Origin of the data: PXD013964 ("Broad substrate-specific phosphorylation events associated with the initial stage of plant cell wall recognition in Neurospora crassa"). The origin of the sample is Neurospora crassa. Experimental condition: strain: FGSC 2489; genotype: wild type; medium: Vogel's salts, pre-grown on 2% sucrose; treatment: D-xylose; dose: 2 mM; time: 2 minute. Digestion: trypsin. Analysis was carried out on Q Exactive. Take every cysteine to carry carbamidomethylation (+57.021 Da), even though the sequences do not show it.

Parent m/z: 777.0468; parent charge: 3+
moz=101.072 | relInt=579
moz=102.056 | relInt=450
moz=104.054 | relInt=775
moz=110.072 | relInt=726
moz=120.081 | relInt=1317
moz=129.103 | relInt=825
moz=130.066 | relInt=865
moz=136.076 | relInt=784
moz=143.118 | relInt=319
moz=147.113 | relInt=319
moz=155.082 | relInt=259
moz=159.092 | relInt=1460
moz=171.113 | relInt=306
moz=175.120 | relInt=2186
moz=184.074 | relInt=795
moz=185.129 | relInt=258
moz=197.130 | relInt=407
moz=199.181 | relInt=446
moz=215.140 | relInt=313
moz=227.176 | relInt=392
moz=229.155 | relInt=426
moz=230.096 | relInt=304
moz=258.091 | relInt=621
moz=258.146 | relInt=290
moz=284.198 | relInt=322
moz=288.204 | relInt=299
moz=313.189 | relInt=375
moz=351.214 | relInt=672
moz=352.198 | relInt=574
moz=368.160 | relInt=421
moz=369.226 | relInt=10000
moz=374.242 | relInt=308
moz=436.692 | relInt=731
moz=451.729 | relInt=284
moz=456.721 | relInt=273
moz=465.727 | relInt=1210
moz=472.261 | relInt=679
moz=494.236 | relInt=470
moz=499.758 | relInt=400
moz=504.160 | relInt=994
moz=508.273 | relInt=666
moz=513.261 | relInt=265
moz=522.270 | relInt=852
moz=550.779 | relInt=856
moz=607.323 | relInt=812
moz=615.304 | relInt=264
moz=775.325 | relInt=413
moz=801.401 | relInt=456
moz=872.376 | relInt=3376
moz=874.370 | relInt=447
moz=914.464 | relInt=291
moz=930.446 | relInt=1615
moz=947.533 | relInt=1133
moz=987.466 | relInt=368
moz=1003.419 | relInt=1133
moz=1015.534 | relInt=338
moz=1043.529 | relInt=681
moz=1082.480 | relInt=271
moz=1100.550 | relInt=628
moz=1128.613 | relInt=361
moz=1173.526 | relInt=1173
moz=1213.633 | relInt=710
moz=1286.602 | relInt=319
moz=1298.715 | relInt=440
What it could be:
1) KRGEGSWEILGIMPCMDPPR, probability 99%
PTMs: only the fixed ones; Chemical formula: C100H161N29O29S3; Mass error: +0.4 ppm; Intensity explained: 67%; Cleavages seen: 10 of 19; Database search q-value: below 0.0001; Source protein: Plasma membrane ATPase (pma-1, P07038); Position in protein: 518-537; Order not shown by the fragments: K1-W7, C15-D17
Fragment ions: Imm-E 102.056; Imm-M 104.054; internal-LG-CO 143.118; Imm-W 159.092; internal-LG 171.113; y1 175.120; internal-IL-CO 199.181; internal-IL 227.176; internal-PC-CO 230.096; internal-PC 258.091; internal-ILG 284.198; y3-H2O 351.214; y3-NH3 352.198; y3 369.226; y7++ 436.692; b8-H2O++ 456.721; b8++ 465.727; internal-PCMD 504.160; b9-H2O++ 513.261; b9++ 522.270; b11++ 607.323; y6 775.325; b7 801.401; y7 872.376; b8 930.446; y8 1003.419; a9 1015.534; b9 1043.529; y10 1173.526; b11 1213.633; y11 1286.602